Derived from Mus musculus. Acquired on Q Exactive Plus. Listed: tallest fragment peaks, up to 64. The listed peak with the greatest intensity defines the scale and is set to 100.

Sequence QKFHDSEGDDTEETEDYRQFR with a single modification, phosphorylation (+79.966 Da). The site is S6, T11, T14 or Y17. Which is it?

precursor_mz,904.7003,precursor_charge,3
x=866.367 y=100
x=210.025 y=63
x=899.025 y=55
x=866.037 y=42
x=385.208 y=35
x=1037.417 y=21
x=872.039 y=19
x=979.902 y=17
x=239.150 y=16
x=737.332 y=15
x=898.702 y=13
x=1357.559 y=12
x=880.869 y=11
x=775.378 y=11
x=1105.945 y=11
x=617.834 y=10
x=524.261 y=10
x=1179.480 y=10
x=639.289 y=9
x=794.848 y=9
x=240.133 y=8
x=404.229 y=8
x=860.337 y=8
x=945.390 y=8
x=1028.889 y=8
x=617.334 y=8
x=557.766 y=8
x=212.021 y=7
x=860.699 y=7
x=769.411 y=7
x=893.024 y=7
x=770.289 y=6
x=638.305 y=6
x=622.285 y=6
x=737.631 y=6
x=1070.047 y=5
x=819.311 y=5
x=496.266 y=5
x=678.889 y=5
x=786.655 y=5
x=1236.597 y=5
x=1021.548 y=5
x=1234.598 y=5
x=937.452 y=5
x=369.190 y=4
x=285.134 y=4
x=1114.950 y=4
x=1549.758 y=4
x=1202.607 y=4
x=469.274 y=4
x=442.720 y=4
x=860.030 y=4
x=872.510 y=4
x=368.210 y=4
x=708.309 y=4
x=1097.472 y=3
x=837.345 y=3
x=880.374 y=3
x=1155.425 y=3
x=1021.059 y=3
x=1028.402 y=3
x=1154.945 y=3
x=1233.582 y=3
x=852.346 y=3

Judged by y11²⁺ at 737.332, y12²⁺ at 794.848 and y14²⁺ at 880.869, the fit is to S6 and not to T11. When tested against y11²⁺ at 737.332, y12²⁺ at 794.848 and y14²⁺ at 880.869, the placement at S6 holds and the placement at T14 does not. Ion evidence (y5²⁺ at 385.208, y11²⁺ at 737.332 and y14²⁺ at 880.869) fits S6, not Y17. The position is S6, as in QKFHDS(ph)EGDDTEETEDYRQFR.

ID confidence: confident, 99%
Peak assignments: y5 (769.411) | y5²⁺ (385.208) | y6²⁺ +D (442.720) | y8²⁺ +TE (557.766) | y9²⁺ +E (622.285) | y11²⁺ +TE (737.332) | y12²⁺ +D (794.848) | y14²⁺ +GD (880.869) | y15²⁺ +E (945.390) | y16²⁺ +S(ph) (1028.889) | y18³⁺ +HD (770.289) | y19³⁺ +F (819.311) | b3 +QKF (404.229) | y16-H3PO4²⁺ (979.902) | y17-H3PO4²⁺ (1037.417) | y18-H3PO4²⁺ (1105.945) | y19-H3PO4²⁺ (1179.480) | b2-H2O (239.150) | b2-NH3 (240.133) | b4-NH3 (524.261) | b5-H2O (638.305) | b5-NH3 (639.289) | precursor-H3PO4³⁺ (872.039) | precursor-H2O³⁺ (898.702) | precursor-NH3³⁺ (899.025) | internal FH (285.134)